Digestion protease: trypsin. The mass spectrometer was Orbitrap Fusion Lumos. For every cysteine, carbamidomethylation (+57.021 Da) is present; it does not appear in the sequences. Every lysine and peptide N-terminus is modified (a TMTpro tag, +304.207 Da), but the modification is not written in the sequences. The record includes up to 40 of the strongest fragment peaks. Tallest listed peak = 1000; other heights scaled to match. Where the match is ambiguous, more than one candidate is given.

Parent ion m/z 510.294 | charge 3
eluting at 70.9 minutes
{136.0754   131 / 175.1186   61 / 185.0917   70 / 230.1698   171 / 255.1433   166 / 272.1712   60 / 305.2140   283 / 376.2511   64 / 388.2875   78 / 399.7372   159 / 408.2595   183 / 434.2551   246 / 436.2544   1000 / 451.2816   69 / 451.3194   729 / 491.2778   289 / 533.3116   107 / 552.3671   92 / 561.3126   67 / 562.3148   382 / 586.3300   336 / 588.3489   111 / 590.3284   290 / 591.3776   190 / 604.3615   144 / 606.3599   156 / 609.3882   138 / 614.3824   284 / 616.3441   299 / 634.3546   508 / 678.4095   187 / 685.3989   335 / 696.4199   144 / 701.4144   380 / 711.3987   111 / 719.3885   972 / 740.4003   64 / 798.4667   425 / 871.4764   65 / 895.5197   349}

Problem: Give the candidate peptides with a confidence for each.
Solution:
* MPTPPSYK 99%

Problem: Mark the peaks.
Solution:
- 436.25: b1
- 451.32: y1
- 634.35: b3
- 798.47: y4
- 701.41: y3
- 895.52: y5
- 616.34: b3-H2O
- 614.38: y2
- 305.21: whole tag
- 408.26: a1
- 399.74: y4^2
- 606.36: a3
- 136.08: Y immonium
- 533.31: b2
- 185.09: internal-PS

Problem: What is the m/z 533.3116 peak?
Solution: mz=533.3116; ion=b2; description=the first 2 residues (MP), charge 1+

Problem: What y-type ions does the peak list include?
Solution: y1, y2, y3, y4 and y5.

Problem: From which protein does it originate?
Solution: Transketolase (Tkt, P40142), residues 303 to 310.